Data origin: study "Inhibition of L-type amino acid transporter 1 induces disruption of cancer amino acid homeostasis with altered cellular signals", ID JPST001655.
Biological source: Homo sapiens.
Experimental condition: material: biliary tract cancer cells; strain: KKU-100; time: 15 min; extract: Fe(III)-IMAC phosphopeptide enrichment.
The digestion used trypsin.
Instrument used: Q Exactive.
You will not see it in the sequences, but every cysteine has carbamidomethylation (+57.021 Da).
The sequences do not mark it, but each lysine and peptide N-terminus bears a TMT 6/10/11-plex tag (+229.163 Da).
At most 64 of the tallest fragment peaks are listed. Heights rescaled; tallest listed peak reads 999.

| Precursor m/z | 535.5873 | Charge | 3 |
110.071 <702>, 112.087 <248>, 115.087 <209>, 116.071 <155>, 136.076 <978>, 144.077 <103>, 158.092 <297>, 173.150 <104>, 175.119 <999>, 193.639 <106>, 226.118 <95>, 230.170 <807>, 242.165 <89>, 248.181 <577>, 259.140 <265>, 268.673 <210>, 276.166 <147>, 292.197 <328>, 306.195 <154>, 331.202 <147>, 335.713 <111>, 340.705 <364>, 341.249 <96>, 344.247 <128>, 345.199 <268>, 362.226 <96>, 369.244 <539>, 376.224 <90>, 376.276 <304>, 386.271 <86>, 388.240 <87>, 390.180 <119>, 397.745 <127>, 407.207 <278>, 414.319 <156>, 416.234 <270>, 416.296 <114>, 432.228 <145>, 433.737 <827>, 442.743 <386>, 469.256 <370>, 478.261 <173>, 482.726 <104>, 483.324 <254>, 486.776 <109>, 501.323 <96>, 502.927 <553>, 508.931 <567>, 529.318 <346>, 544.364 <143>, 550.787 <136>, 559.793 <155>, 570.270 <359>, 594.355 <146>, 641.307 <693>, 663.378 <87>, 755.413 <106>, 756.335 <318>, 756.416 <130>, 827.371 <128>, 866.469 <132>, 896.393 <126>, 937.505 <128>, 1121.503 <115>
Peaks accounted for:
  175.119 y1 +R
  276.166 y2 +T
  407.207 y3 +M
  570.270 y4 +Y
  641.307 y5 +A
  756.335 y6 +D
  827.371 y7 +A
  386.271 b1 +R
  193.639 b1++
  483.324 b2 +P
  242.165 b2++
  306.195 b3++ +Q
  482.726 b6++ +S(ph)AD
  158.092 y1-NH3
  259.140 y2-NH3
  390.180 y3-NH3
  896.393 y8-H3PO4
  1121.503 y10-H3PO4
  594.355 b3-NH3
  340.705 b4-H3PO4++
  376.224 b5-H3PO4++
  866.469 b6-H3PO4
  433.737 b6-H3PO4++
  937.505 b7-H3PO4
  469.256 b7-H3PO4++
  550.787 b8-H3PO4++
  502.927 precursor-H3PO4+++
  226.118 internal-PQ
  112.087 imm. R-NH3
  136.076 imm. Y
  230.170 tag ion
Peptide: RPQS(ph)ADAYMTR, 0.99
Modifications: phosphorylation on S4
Formula: C61[13C]4H107N19[15N]O23PS
Precursor mass error: +1.2 ppm
Intensity explained: 57%
Bonds covered: 10 of 10
Protein match: WD repeat-containing protein 47 (WDR47, O94967)
Residues: 301-311
Species: Homo sapiens
Measured neutral mass: 1603.740 Da
Residues the ladder does not order: none